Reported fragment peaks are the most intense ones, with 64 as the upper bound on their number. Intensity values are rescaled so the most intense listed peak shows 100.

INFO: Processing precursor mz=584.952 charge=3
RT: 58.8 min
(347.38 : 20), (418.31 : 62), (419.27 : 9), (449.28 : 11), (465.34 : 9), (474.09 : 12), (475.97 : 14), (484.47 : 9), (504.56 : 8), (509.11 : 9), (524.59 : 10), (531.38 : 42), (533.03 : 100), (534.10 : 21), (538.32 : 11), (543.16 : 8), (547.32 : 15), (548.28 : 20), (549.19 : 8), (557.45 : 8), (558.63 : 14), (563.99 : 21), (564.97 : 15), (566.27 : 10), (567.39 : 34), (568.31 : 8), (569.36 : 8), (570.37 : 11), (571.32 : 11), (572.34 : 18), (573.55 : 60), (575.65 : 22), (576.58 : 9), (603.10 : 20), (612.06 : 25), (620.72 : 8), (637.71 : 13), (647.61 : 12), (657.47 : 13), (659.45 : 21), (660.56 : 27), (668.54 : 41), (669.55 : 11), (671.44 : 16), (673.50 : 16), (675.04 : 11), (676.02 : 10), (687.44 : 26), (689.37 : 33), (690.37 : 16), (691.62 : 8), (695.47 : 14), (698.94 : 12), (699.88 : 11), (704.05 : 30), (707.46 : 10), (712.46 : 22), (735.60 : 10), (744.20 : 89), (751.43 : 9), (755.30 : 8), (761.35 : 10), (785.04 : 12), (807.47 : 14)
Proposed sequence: GKWSETPC(cam)FEIATAR 0.99
Modified residues: carbamidomethylation on C8 | Molecular formula: C77H117N21O24S | Theoretical neutral mass: 1751.8301 Da | Share of listed intensity explained: 32% | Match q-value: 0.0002
Assignments: y9++ at 533.03, y4 at 418.31, y5 at 531.38, b11++ at 668.54, b6 at 689.37, b12++ at 704.05, b10++ at 612.06, b6 isotope at 690.37, b9++ at 547.32, y7 at 807.47, y4 isotope at 419.27, y8++ at 484.47

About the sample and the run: The sample analysed here came from Mus musculus. The peptides result from digestion with trypsin. How were the spectra acquired? On LTQ Orbitrap Elite, using CID. MS2 resolution: low (0.5 m/z tolerance).